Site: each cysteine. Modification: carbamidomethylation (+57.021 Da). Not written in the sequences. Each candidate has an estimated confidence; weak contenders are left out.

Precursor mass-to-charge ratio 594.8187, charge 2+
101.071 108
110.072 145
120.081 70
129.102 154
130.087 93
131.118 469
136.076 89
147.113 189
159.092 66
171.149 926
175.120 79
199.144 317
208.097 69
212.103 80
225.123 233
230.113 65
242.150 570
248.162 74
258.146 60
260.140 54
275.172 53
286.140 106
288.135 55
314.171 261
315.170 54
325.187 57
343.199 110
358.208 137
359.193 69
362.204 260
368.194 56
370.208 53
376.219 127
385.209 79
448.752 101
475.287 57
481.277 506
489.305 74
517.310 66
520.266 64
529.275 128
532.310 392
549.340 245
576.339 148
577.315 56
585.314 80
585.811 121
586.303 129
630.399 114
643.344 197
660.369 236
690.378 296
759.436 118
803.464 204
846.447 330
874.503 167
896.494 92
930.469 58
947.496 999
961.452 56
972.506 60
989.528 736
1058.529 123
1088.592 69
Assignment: LQTWQGLSQK (good, 90%)
PTMs: none; Elemental formula: C53H85N15O16; Calculated mass: 1187.6299 Da; Error: -5.9 ppm; Bond coverage: 8 of 9; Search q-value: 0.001; Taxon: Gallus gallus; Order taken from the database: L1-Q2
Assignments:
147.11: y1 +K
275.17: y2 +Q
362.20: y3 +S
475.29: y4 +L
532.31: y5 +G
660.37: y6 +Q
846.45: y7 +W
947.50: y8 +T
242.15: b2 +LQ
343.20: b3 +T
529.28: b4 +W
129.10: y1-H2O
130.09: y1-NH3
258.15: y2-NH3
643.34: y6-NH3
930.47: y8-NH3
1058.53: y9-NH3
225.12: b2-NH3
325.19: b3-H2O
101.07: immonium Q
159.09: immonium W
Probable second peptide in the scan: VVDALNSIQTK (2+), giving b2 199.14, y2 248.16, b3 314.17, y3 376.22, b4 385.21, y4 489.31, y5 576.34, y6 690.38, y7 803.46, y8 874.50, y9 989.53, y10 1088.59

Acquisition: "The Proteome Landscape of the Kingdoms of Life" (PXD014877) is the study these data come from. Digest: trypsin. Fragmentation by HCD; spectra measured on Q Exactive.